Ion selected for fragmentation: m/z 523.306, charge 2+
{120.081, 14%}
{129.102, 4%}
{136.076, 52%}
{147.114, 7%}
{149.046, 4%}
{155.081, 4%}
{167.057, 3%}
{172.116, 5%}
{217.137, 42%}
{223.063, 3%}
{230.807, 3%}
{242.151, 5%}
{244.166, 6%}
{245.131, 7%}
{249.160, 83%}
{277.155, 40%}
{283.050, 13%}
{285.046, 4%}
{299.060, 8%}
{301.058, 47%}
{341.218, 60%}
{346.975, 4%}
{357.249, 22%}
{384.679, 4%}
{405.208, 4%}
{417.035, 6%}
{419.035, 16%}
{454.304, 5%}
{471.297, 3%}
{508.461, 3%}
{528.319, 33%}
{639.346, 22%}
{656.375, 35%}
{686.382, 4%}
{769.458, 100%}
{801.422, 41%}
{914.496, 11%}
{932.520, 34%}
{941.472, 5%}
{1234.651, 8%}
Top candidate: LYLQGNPLK (firm)
Formula: C49H80N12O13
Theoretical neutral mass: 1044.5968 Da
Share of listed intensity explained: 57%
Residues the ladder does not order: P7-L8
Assigned peaks:
{120.081, 14%} ?
{129.102, 4%} y1-18
{136.076, 52%} immonium Y
{147.114, 7%} y1
{149.046, 4%} ?
{155.081, 4%} ?
{167.057, 3%} ?
{172.116, 5%} ?
{217.137, 42%} ?
{223.063, 3%} ?
{230.807, 3%} ?
{242.151, 5%} LQ internal
{244.166, 6%} ?
{245.131, 7%} ?
{249.160, 83%} a2
{277.155, 40%} b2
{283.050, 13%} ?
{285.046, 4%} ?
{299.060, 8%} ?
{301.058, 47%} ?
{341.218, 60%} ?
{346.975, 4%} ?
{357.249, 22%} y3
{384.679, 4%} ?
{405.208, 4%} ?
{417.035, 6%} ?
{419.035, 16%} ?
{454.304, 5%} ?
{471.297, 3%} y4
{508.461, 3%} ?
{528.319, 33%} y5
{639.346, 22%} y6-17
{656.375, 35%} y6
{686.382, 4%} ?
{769.458, 100%} y7
{801.422, 41%} ?
{914.496, 11%} ?
{932.520, 34%} y8
{941.472, 5%} ?
{1234.651, 8%} ?

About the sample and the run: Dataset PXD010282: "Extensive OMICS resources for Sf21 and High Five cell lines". Species in the dataset: Spodoptera frugiperda and Trichoplusia ni. Sample conditions: strain: High Five; material: cells; extract: tryptic peptides, high pH reversed-phase prefractionated; method: MaxQuant Andromeda peak list, HCD FTMS. Digestion of the proteins employed trypsin. Multiply charged fragments may be listed at their singly charged m/z, since the data were charge-deconvoluted.